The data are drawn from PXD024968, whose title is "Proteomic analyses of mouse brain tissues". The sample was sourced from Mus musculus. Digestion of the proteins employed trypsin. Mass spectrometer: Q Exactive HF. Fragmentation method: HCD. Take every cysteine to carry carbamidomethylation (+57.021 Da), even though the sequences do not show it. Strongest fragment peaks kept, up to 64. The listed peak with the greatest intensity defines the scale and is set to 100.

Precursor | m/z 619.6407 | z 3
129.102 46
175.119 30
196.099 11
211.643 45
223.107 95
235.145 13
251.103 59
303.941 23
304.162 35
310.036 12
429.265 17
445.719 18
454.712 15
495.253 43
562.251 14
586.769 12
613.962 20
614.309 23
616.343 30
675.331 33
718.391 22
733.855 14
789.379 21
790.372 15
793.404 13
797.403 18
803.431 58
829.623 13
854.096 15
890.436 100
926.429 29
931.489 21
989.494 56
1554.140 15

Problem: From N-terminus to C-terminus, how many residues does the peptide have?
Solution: Residues: 15.

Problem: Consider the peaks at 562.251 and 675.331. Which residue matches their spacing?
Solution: A residue mass of 113.084, that of leucine or isoleucine (L/I), matches the observed gap of 113.080.

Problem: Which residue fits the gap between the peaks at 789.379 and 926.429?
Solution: With a residue mass of 137.059, histidine (H) matches the gap of 137.050.

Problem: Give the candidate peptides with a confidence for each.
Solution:
1. TRDEVTSHQKLEEER (99%)

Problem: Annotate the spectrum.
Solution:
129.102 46 none
175.119 30 y1
196.099 11 none
211.643 45 none
223.107 95 none
235.145 13 none
251.103 59 none
303.941 23 none
304.162 35 y2
310.036 12 none
429.265 17 none
445.719 18 none
454.712 15 b8-H2O(2+)
495.253 43 none
562.251 14 y4
586.769 12 none
613.962 20 prec-NH3(3+)
614.309 23 none
616.343 30 none
675.331 33 y5
718.391 22 none
733.855 14 y12-H2O(2+)
789.379 21 b7
790.372 15 none
793.404 13 none
797.403 18 none
803.431 58 y6
829.623 13 none
854.096 15 none
890.436 100 none
926.429 29 b8
931.489 21 y7
989.494 56 none
1554.140 15 none

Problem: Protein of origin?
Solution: CAP-Gly domain-containing linker protein 1 (Clip1, Q922J3), residues 1142 to 1156.

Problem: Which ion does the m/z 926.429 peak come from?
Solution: The peak at m/z 926.429 is b8: the first 8 residues (TRDEVTSH), charge 1+.